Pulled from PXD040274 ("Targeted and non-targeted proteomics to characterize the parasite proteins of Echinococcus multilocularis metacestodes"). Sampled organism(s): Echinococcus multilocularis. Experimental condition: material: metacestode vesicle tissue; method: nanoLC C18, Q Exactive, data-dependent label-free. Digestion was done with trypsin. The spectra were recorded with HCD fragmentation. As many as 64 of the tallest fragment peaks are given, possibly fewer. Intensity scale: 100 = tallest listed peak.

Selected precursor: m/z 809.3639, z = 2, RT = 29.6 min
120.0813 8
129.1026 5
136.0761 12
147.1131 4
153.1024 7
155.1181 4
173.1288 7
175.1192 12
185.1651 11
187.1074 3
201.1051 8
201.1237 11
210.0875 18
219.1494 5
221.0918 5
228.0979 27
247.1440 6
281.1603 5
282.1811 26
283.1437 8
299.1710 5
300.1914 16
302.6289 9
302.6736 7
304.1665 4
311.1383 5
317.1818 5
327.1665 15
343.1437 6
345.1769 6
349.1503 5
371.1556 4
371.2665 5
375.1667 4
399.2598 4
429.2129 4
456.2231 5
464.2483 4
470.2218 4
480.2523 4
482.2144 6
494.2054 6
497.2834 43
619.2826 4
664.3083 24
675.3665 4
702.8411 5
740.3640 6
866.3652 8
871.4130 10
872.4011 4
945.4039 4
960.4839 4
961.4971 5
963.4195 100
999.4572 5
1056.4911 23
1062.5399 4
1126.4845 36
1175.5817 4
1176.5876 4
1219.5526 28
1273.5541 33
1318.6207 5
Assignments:
  120.0813 immonium F
  136.0761 immonium Y
  173.1288 internal TV-CO
  175.1192 y1
  187.1074 internal VS
  201.1237 internal TV
  219.1494 internal VF-CO
  228.0979 b3-H2O
  247.1440 internal VF
  283.1437 internal FY-CO
  311.1383 internal FY
  317.1818 a4
  327.1665 b4-H2O
  345.1769 b4
  371.1556 internal PSDA
  470.2218 internal PSDAV
  482.2144 y9^2+
  494.2054 y4
  664.3083 y6
  866.3652 y8
  945.4039 y9-H2O
  963.4195 y9
  1126.4845 y10
  1273.5541 y11
Top hit: GSTVFYPSDAVSCER
Posterior probability: 99%
Also possible: n/a
Calculated mass: 1616.7141 Da | Share of listed intensity explained: 51% | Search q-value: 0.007 | Observed mass: 1616.713 Da